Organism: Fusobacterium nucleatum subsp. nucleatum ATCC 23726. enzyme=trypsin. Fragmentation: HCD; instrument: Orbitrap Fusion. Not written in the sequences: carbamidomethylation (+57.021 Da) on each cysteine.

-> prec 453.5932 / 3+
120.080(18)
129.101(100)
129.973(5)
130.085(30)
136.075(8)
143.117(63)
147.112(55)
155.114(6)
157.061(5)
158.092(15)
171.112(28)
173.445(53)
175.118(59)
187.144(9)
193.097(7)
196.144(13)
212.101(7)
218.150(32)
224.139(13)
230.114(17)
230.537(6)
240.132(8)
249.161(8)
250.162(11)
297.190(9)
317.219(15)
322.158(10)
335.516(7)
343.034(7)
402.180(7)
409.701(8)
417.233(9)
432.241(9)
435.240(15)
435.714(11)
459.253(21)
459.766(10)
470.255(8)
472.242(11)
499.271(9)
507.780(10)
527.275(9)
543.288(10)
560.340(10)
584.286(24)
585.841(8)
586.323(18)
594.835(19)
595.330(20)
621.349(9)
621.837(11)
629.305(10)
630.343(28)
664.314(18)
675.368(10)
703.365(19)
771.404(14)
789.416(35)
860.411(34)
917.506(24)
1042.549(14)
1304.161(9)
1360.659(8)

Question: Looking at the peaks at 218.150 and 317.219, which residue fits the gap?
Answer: The residue mass of valine (V) is 99.068, which matches the gap of 99.069.

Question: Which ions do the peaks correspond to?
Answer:
* 147.112 = y1 +K
* 218.150 = y2 +A
* 317.219 = y3 +V
* 432.241 = y4 +D
* 560.340 = y5 +K
* 675.368 = y6 +D
* 789.416 = y7 +N
* 917.506 = y8 +K
* 459.253 = y8 2+
* 594.835 = y11 2+ +GTI
* 630.343 = y12 2+ +A
* 171.112 = b2 +VA
* 1042.549 = b10
* 129.101 = y1-H2O
* 130.085 = y1-NH3
* 771.404 = y7-H2O
* 586.323 = y11-NH3 2+
* 621.349 = y12-H2O 2+
* 621.837 = y12-NH3 2+
* 143.117 = a2
* 212.101 = int AGT-H2O
* 230.114 = int AGT

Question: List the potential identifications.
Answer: VAGTIKNDKDVAK (99%)

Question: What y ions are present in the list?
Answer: y1, y2, y3, y4, y5, y6, y7, y8, y11 and y12.

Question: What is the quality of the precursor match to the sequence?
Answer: Calculated m/z 453.5928 implies an error of +0.9 ppm.

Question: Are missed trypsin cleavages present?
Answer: The peptide has 2, after K6 and K9.